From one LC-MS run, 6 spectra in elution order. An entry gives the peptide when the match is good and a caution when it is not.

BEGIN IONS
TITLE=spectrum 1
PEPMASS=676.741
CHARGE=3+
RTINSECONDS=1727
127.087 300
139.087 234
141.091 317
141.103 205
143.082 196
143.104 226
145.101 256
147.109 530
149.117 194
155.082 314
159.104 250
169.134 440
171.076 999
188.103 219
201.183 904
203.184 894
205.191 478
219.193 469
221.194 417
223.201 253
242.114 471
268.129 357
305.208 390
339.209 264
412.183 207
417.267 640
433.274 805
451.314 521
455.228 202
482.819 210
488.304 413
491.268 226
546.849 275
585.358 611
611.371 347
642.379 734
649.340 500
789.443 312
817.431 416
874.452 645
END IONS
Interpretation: [+304.2054]-QK[+304.2054]VQELQDK[+304.2054]
Estimated confidence: 75%
Lower-ranked matches: [+304.2054]-QNK[+304.2054]LEQVEK[+304.2054] - 15%
Observed mass: 2027.201 Da
Assigned peaks, assuming the first: tag ion (305.208), b1+ (433.274), y1+ (451.314), b3++ (482.819), b4++ (546.849), b5++ (611.371), b8++ (789.443)

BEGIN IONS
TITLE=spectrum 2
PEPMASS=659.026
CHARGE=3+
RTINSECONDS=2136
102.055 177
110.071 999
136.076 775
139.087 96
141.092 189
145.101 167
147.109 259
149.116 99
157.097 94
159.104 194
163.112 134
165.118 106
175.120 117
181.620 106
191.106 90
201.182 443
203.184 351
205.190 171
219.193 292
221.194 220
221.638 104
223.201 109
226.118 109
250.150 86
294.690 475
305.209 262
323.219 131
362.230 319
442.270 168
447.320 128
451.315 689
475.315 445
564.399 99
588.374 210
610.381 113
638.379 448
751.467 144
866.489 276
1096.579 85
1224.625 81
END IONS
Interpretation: [+304.2054]-GLYLDTEAGYHK[+304.2054]
Estimated confidence: 99%
Mods: an iTRAQ 8-plex tag on the N-terminus and an iTRAQ 8-plex tag on K12; Observed mass: 1974.056 Da
Assigned peaks: imm E (102.055), imm H (110.071), imm Y (136.076), y2++ (294.690), tag ion (305.209), b1+ (362.230), a2+ (447.320), y1+ (451.315), b2+ (475.315), y2+ (588.374), a3+ (610.381), b3+ (638.379), b4+ (751.467), b5+ (866.489), b7+ (1096.579), b9+ (1224.625)

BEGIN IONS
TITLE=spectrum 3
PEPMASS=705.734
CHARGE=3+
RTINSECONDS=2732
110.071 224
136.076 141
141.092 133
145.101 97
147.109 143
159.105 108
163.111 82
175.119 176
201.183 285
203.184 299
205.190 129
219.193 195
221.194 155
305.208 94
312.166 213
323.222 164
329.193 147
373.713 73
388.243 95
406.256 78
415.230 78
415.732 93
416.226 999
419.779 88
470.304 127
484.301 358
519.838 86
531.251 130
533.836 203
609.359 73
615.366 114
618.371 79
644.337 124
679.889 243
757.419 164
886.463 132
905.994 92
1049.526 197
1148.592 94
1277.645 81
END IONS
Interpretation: [+304.2054]-TK[+304.2054]EVYELLDSPGR
Estimated confidence: 99%
Mods: an iTRAQ 8-plex tag on the N-terminus and an iTRAQ 8-plex tag on K2; Observed mass: 2114.180 Da
Assigned peaks: imm Y (136.076), y1+ (175.119), y3-NH3+ (312.166), y3+ (329.193), b1+ (406.256), y4+ (416.226), b2++ (419.779), b3++ (484.301), y5+ (531.251), b4++ (533.836), b5++ (615.366), y6+ (644.337), b6++ (679.889), y7+ (757.419), y8+ (886.463), y9+ (1049.526), y10+ (1148.592), y11+ (1277.645)

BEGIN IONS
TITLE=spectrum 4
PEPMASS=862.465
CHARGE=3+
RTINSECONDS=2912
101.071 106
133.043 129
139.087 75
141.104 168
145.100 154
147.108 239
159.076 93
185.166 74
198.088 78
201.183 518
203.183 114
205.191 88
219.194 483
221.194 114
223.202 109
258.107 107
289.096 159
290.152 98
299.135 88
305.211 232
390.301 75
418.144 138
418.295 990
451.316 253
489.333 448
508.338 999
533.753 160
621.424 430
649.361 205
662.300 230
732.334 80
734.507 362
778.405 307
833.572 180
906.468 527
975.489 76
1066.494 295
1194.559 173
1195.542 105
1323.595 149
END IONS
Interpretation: [+304.2054]-IAC[+57.0215]EQC[+57.0215]QETGASLVLLGK[+304.2054]
Estimated confidence: 99%
Mods: an iTRAQ 8-plex tag on the N-terminus, carbamidomethylation on C3, carbamidomethylation on C6 and an iTRAQ 8-plex tag on K18; Observed mass: 2584.373 Da
Assigned peaks: imm Q (101.071), imm C(cam) (133.043), internal TG (159.076), internal EQ (258.107), internal QC[+57.0215] (289.096), tag ion (305.211), a1+ (390.301), b1+ (418.295), y1+ (451.316), b2+ (489.333), y2+ (508.338), y3+ (621.424), b3+ (649.361), y4+ (734.507), b4+ (778.405), y5+ (833.572), b5+ (906.468), b6+ (1066.494), b7+ (1194.559), b8+ (1323.595)

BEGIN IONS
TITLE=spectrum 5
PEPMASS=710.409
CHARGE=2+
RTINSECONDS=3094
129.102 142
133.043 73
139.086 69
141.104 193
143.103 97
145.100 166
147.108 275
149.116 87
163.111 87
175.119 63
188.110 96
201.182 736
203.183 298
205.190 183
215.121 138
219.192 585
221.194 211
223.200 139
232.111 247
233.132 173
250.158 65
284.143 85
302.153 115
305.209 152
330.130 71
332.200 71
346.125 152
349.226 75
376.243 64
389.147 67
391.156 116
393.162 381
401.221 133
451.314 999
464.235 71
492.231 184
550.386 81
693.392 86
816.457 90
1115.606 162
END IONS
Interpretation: [+304.2054]-ALDELLQASR
Estimated confidence: 90%
Mods: an iTRAQ 8-plex tag on the N-terminus; Observed mass: 1418.803 Da
Assigned peaks: y1+ (175.119), b1+ (376.243), y7+ (816.457)

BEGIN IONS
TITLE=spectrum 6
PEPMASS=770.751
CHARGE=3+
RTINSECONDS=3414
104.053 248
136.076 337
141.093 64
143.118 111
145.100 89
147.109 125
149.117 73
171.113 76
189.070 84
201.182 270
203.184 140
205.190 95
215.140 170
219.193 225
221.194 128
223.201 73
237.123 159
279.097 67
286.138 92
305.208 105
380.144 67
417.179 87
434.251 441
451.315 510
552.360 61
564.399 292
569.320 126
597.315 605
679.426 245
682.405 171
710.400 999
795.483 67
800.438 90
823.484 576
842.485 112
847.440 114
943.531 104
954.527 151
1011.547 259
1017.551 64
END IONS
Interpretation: [+304.2054]-EYLIMGLDGATYDLK[+304.2054]
Estimated confidence: 99%
Mods: an iTRAQ 8-plex tag on the N-terminus and an iTRAQ 8-plex tag on K15; Observed mass: 2309.231 Da
Assigned peaks: imm M (104.053), imm Y (136.076), internal GL-CO (143.118), internal GL (171.113), internal MG (189.070), internal YD (279.097), internal GLD (286.138), tag ion (305.208), internal TYD (380.144), internal MGLD (417.179), b1+ (434.251), y1+ (451.315), y2+ (564.399), a2+ (569.320), b2+ (597.315), y3+ (679.426), a3+ (682.405), b3+ (710.400), a4+ (795.483), b4+ (823.484), y4+ (842.485), y5+ (943.531), b5+ (954.527), b6+ (1011.547)

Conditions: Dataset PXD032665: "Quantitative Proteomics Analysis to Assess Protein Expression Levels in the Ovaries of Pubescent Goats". This one is from Capra hircus. Recorded for this sample: strain: Anhui white goat; material: ovary; itraq mix: prepubertal and pubertal ovaries. Protease: trypsin. Spectra were acquired on Q Exactive HF.